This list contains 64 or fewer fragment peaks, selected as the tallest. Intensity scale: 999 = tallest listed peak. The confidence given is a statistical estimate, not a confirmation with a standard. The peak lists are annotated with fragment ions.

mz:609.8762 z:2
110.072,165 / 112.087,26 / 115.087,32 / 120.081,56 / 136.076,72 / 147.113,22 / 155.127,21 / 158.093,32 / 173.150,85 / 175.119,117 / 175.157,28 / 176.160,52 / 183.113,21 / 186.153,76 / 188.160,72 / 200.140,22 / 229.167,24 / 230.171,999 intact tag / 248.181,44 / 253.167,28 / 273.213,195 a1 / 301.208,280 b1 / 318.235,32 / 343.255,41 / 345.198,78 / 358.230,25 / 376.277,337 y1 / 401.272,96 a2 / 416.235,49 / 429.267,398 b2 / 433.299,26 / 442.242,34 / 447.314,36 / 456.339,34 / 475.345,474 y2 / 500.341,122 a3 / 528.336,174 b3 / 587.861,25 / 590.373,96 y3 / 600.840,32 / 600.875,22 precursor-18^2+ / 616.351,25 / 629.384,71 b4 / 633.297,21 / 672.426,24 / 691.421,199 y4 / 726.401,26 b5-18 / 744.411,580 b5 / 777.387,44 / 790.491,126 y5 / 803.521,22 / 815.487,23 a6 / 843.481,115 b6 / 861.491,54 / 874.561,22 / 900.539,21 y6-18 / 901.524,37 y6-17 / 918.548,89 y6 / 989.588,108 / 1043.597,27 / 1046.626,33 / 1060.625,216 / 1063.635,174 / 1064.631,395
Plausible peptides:
1. [+229.1629]-AQVTDVK[+229.1629] [confident]
Modifications: a TMT 6/10/11-plex tag on the N-terminus and a TMT 6/10/11-plex tag on K7; Theoretical neutral mass: 1217.7385 Da; Matched intensity: 64%; Measured neutral mass: 1217.738 Da; Stretches of unproven order: none

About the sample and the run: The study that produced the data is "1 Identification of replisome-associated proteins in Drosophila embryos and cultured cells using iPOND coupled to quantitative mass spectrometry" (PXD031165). Sample origin: Drosophila melanogaster. The sample: extract: iPOND streptavidin pull-down of EdU-labelled nascent chromatin; multiplexed conditions: EdU pulse and thymidine chase replicates. The proteins were cleaved with trypsin. Precursor fragmentation: HCD.